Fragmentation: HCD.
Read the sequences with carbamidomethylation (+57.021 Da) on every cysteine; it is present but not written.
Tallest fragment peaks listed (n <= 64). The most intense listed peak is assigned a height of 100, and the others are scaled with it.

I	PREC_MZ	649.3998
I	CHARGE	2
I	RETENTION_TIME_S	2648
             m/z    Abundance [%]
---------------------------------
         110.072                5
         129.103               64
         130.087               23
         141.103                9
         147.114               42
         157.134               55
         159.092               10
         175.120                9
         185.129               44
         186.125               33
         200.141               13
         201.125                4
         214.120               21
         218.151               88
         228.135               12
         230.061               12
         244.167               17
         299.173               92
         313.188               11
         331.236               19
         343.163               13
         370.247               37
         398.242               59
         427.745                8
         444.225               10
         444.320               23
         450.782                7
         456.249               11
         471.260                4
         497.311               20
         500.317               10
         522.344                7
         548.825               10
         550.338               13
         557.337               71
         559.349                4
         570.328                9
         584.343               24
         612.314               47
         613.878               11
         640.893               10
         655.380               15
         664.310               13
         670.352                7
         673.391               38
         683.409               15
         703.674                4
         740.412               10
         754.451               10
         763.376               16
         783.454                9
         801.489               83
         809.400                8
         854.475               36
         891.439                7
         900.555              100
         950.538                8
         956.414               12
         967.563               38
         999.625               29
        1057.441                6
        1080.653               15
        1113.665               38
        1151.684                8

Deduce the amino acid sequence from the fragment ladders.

The precursor's neutral mass is 1296.785 Da, given m/z 649.3998 and charge 2+.

y ladder, starting at 19.018 for water plus a proton, read from the C-terminus:
y1 147.114: +128.096 = K
y2 218.151: +71.037 = A
y3 331.236: +113.085 = L/I
y4 444.320: +113.084 = L/I
y5 559.349: +115.029 = D
y6 673.391: +114.042 = N
y7 801.489: +128.098 = K
y8 900.555: +99.066 = V
y9 999.625: +99.070 = V
y10 1113.665: +114.040 = N
What is left from the last y ion to MH+: 184.13 = a gap that may be A + L/I (this step gives no order)

The b-ion series, read from the N-terminus, with a start of 1.007 (one proton):
b2 185.129: +184.122 = a gap that may be A + L/I (this step gives no order)
b3 299.173: +114.044 = N
b4 398.242: +99.069 = V
b5 497.311: +99.069 = V
b? 854.475: +357.164 = a gap (residues unknown)
b? 967.563: +113.088 = L/I
b? 1080.653: +113.090 = L/I
b? 1151.684: +71.031 = A
(MH+ - H2O) less the final b ion: 128.10 = K

Together the steps give [184.122 Da]NVVKNDLLAK, with each open stretch written as its mass. Leu and Ile weigh the same, so both are written L.

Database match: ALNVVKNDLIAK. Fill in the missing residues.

Gap 184.122 -> AL (184.121)
The whole peptide comes to 1296.777 Da, against 1296.785 measured.

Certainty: very strong
Identified fragments: 147.114: y1, 218.151: y2, 331.236: y3, 444.320: y4, 559.349: y5, 673.391: y6, 801.489: y7, 900.555: y8, 450.782: y8 2+, 999.625: y9, 500.317: y9 2+, 1113.665: y10, 557.337: y10 2+, 613.878: y11 2+, 185.129: b2, 299.173: b3, 398.242: b4, 497.311: b5, 854.475: b8, 427.745: b8 2+, 967.563: b9, 1080.653: b10, 1151.684: b11, 129.103: y1-H2O, 130.087: y1-NH3, 200.141: y2-H2O, 201.125: y2-NH3, 655.380: y6-H2O, 548.825: y10-NH3 2+, 950.538: b9-NH3, 157.134: a2, 370.247: a4, 186.125: NV-CO internal, 214.120: NV internal, 228.135: LN internal, 313.188: NVV internal, 343.163: NDL internal, 456.249: NDLI internal, 471.260: KNDL internal